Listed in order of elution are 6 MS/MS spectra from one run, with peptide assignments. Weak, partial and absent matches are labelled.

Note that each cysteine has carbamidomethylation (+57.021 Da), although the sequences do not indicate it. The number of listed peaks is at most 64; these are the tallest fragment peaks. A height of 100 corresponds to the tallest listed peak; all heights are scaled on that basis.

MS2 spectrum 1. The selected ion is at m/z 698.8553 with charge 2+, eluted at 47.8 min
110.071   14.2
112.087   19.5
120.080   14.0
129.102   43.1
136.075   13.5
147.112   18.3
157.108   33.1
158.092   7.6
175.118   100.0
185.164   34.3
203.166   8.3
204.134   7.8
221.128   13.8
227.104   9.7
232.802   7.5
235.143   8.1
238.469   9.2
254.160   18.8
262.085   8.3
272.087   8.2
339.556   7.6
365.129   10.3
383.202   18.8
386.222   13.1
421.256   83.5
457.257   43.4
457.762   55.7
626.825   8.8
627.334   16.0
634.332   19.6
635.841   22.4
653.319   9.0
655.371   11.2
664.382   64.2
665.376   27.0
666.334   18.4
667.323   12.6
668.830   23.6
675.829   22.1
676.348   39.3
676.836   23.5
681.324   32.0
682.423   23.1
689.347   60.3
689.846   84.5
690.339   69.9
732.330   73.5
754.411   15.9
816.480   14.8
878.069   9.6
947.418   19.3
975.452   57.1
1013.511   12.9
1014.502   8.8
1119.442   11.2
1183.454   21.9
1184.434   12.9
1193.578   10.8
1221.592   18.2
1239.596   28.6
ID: RPESFDKDFVR at M+1
Estimated confidence: 0.99
Not ruled out: n/a
Matched intensity: 46%
Bond coverage: 6 of 10
Annotation: 175.118: y1 +R; 421.256: y3 +FV; 664.382: y5 +KD; 1013.511: y8 +SFD; 1239.596: y10 +PE; 254.160: b2 +RP; 383.202: b3 +E; 732.330: b6 +SFD; 975.452: b8 +KD; 1221.592: b10 +FV; 157.108: y1-H2O; 158.092: y1-NH3; 689.347: parent-H2O++; 689.846: parent-NH3++; 227.104: internal-PE; 112.087: imm. R-NH3; 120.080: imm. F

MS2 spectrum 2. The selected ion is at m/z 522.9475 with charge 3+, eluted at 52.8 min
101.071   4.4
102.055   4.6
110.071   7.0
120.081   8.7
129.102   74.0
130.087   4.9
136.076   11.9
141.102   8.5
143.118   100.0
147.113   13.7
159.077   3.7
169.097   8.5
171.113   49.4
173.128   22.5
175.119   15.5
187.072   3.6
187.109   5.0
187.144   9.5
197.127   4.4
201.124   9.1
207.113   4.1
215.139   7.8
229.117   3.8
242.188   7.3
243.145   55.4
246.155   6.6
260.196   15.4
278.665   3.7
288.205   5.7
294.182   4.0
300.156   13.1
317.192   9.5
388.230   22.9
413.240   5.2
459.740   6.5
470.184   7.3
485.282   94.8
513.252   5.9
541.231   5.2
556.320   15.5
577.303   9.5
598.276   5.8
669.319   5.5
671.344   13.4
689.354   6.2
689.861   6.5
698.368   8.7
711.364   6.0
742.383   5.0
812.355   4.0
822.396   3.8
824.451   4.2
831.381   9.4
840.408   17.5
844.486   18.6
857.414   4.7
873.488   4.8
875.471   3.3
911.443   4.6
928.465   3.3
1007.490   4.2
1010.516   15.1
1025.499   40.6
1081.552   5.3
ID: AVELKPADADAPAAAR at M+1
Estimated confidence: 0.99
Not ruled out: n/a
Matched intensity: 65%
Bond coverage: 13 of 15
Annotation: 175.119: y1 +R; 246.155: y2 +A; 317.192: y3 +A; 388.230: y4 +A; 485.282: y5 +P; 243.145: y5++; 556.320: y6 +A; 278.665: y6++; 671.344: y7 +D; 742.383: y8 +A; 857.414: y9 +D; 1025.499: y11 +PA; 513.252: y11++; 577.303: y12++ +K; 698.368: y14++ +EL; 171.113: b2 +AV; 300.156: b3 +E; 413.240: b4 +L; 824.451: b8; 1010.516: b10 +AD; 1081.552: b11 +A; 1007.490: y11-H2O; 689.354: y14-H2O++; 143.118: a2; 141.102: internal-PA-CO; 159.077: internal-AD-CO; 169.097: internal-PA; 187.072: internal-AD; 201.124: internal-VE-CO; 229.117: internal-VE; 242.188: internal-LK; 102.055: imm. E; 689.861: y14-H2O++ 13C

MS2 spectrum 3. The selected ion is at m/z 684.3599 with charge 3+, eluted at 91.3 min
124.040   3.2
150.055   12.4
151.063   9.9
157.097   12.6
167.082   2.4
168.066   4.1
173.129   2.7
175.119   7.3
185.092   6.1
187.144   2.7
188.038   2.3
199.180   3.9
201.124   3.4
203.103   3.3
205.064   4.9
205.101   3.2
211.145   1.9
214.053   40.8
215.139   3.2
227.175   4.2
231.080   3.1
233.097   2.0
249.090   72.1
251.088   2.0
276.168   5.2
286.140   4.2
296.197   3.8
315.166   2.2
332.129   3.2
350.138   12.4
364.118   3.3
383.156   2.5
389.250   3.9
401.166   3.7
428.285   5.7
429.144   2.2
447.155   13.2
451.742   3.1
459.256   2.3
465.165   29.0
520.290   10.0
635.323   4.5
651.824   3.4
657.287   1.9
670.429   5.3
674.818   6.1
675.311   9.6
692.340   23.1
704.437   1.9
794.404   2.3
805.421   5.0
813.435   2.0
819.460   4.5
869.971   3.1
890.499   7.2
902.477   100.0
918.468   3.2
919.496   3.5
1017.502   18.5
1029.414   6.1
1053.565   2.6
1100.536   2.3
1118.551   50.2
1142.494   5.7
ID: VAVSTNGTVDAVAAATYPASGK at M+1
Estimated confidence: 0.55
Not ruled out: none of these, probability 0.45
Annotation: 459.256: y5; 794.404: y8 +ATY; 918.468: y10-H2O

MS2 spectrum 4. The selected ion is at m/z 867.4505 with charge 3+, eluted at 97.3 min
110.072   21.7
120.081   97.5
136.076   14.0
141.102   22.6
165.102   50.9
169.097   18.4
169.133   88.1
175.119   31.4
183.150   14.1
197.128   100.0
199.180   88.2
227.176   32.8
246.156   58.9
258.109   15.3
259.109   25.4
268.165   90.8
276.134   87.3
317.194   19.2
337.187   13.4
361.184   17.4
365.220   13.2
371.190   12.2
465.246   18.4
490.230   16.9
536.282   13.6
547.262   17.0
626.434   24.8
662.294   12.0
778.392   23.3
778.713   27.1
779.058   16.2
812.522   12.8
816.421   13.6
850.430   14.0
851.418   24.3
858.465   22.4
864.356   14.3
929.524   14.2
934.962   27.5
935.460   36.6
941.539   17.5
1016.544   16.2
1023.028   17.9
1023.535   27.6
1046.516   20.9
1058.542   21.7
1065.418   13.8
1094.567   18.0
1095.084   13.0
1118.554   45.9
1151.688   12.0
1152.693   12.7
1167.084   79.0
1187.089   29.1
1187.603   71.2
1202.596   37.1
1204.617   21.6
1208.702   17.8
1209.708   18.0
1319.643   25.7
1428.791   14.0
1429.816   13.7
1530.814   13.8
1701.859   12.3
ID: LLGEAAGQQ[+0.9840]AMTGYGPIEGEPLLRK
Estimated confidence: 0.30
Not ruled out: LLGEAAGQ[+0.9840]QAMTGYGPIEGEPLLRK, probability 0.30; LLGEAAGQQAMTGYGPIEGEPLLRK at M+1, probability 0.10; none of these, probability 0.30
Annotation (top candidate): 626.434: y5; 941.539: y8 +EGE; 1151.688: y10 +PI; 1208.702: y11 +G; 1428.791: y13 +GY; 1023.535: y19++; 1094.567: y21++ +AA; 1187.603: y23++ +GE; 227.176: b2 +LL; 851.418: b9-H2O; 199.180: a2; 136.076: imm. Y; 1152.693: y10 13C; 1209.708: y11 13C

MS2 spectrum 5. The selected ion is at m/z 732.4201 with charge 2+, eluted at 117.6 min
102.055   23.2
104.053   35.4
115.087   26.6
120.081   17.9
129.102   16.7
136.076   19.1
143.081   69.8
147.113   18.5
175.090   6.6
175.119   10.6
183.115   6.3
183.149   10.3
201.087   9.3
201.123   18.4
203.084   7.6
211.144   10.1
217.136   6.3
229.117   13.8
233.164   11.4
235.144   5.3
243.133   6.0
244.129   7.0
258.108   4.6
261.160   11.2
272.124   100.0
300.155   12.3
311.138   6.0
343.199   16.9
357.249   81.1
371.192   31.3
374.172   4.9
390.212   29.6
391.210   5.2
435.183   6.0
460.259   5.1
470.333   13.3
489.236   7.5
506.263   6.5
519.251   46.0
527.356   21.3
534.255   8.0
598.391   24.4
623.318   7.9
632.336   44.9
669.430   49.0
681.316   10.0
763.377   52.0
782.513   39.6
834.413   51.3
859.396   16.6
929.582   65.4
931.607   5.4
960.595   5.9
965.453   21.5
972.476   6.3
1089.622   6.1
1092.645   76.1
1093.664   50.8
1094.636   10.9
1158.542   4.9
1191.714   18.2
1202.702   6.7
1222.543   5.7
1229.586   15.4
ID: AAEVYFIAAGLPLK at M+1
Estimated confidence: 0.99
Not ruled out: n/a
Matched intensity: 62%
Bond coverage: 11 of 13
Annotation: 147.113: y1 +K; 357.249: y3 +PL; 470.333: y4 +L; 527.356: y5 +G; 598.391: y6 +A; 669.430: y7 +A; 782.513: y8 +I; 929.582: y9 +F; 1092.645: y10 +Y; 1191.714: y11 +V; 143.081: b2 +AA; 272.124: b3 +E; 371.192: b4 +V; 534.255: b5 +Y; 129.102: y1-H2O; 115.087: a2; 244.129: a3; 343.199: a4; 506.263: a5; 183.149: internal-LP-CO; 201.087: internal-AE; 201.123: internal-EV-CO; 211.144: internal-LP; 229.117: internal-EV; 233.164: internal-FI-CO; 261.160: internal-FI; 300.155: internal-AEV; 311.138: internal-YF; 102.055: imm. E; 120.081: imm. F; 136.076: imm. Y

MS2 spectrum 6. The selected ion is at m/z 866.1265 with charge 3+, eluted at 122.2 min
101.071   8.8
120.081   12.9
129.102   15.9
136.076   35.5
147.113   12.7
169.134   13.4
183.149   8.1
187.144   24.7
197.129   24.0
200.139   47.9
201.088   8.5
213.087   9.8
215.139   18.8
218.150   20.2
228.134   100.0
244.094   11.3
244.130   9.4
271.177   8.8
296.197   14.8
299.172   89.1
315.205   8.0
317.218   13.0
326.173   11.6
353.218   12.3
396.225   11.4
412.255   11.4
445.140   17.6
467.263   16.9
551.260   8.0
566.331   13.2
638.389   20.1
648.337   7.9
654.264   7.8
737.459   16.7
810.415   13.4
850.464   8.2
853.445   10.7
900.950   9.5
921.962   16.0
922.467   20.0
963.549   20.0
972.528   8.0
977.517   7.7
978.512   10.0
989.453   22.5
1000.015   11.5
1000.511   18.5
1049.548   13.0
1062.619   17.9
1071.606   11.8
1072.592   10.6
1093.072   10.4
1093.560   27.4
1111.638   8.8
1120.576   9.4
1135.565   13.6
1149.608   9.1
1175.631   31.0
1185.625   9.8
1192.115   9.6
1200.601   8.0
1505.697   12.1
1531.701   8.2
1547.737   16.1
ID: NLAISVGVPVVPATGPLPEDMAEVAK plus a sodium ion in place of a proton (+21.982 Da), site not determined
Estimated confidence: 0.40
Not ruled out: none of these, probability 0.60
Annotation: 147.113: y1 +K; 218.150: y2 +A; 317.218: y3 +V; 648.337: y6 +MAE; 1547.737: y15; 921.962: y18++ +PVV; 1000.015: y20++ +GV; 1049.548: y21++ +V; 1093.072: y22++ +S; 1149.608: y23++ +I; 228.134: b2 +NL; 299.172: b3 +A; 412.255: b4 +I; 129.102: y1-H2O; 200.139: a2; 271.177: a3; 244.130: internal-SVG; 296.197: internal-VPV; 353.218: internal-VGVP; 922.467: y18++ 13C; 1000.511: y20++ 13C

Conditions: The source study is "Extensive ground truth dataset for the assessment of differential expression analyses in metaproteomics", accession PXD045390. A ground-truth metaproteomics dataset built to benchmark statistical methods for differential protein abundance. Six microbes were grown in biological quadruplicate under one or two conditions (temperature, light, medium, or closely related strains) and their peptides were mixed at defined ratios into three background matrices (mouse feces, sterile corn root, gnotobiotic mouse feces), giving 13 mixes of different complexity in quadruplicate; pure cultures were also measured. Enzyme: trypsin. Instrument = Orbitrap Exploris 480; fragmentation = HCD.